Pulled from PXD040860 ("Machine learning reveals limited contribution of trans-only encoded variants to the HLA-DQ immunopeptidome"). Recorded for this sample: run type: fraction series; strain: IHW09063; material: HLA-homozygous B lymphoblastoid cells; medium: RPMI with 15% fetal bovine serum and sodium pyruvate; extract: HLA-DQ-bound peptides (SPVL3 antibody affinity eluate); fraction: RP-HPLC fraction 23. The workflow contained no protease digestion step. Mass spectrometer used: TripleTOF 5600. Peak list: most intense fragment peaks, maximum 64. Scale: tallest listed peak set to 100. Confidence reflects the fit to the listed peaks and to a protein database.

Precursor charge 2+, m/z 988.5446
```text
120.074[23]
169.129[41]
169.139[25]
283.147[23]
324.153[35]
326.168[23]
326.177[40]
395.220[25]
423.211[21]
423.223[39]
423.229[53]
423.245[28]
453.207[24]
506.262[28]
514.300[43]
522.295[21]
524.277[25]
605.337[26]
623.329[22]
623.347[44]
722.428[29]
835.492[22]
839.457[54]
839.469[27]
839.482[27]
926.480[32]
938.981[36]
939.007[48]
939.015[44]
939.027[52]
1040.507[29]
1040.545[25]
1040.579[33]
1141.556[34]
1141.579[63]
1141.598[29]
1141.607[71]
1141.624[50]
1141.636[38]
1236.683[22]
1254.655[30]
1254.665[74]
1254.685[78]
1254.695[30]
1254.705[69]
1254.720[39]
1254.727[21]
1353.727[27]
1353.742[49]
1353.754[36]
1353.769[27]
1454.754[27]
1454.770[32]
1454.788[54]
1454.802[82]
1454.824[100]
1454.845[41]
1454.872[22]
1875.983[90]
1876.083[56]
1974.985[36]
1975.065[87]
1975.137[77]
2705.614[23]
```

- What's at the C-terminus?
  P, that is, proline.

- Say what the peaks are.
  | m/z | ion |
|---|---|
| 169.129 | a2 |
| 324.153 | int PPE |
| 326.168 | int PEV |
| 423.223 | b4 |
| 514.300 | y4 |
| 522.295 | b5 |
| 524.277 | int PPEVT |
| 605.337 | b6-H2O |
| 623.347 | b6 |
| 722.428 | b7 |
| 835.492 | b8 |
| 839.457 | y7 |
| 926.480 | y8 |
| 939.007 | y17^2+ |
| 1040.545 | y9 |
| 1141.579 | y10 |
| 1236.683 | y11-H2O |
| 1254.665 | y11 |
| 1353.742 | y12 |
| 1454.788 | y13 |

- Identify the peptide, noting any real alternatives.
  VPPEVTVLTNSPVELREP - near certain, 99%

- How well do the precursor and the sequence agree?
  A theoretical m/z of 988.5386 puts the error at +6.1 ppm.

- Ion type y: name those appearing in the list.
  y4, y7, y8, y9, y10, y11, y12, y13 and y17.

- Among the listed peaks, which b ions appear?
  b4, b5, b6, b7 and b8.

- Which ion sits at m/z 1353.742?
  m/z 1353.742 is identified as y12, representing the last 12 residues (VLTNSPVELREP), charge 1+.